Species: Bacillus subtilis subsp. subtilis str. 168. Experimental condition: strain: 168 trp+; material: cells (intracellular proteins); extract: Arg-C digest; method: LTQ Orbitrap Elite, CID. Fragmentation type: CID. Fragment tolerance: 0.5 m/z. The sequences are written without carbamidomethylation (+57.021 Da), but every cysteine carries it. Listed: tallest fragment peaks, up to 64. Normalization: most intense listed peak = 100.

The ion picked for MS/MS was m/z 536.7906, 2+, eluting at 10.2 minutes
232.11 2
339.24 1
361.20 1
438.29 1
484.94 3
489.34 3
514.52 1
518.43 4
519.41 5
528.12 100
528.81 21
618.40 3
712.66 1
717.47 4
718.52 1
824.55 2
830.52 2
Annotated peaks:
232.11 → y2
339.24 → b3-NH3
361.20 → y3
438.29 → b4-NH3
489.34 → y4
528.12 → prec-H2O^2
618.40 → y5
717.47 → y6
718.52 → y6+i
830.52 → y7
Possible peptides:
  QNIVEKEGR, probability 99%
Elemental formula: C44H77N15O16; Monoisotopic mass: 1071.5673 Da; Mass error: -0.6 ppm; Bond coverage: 6 of 8; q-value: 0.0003; Observed mass: 1071.567 Da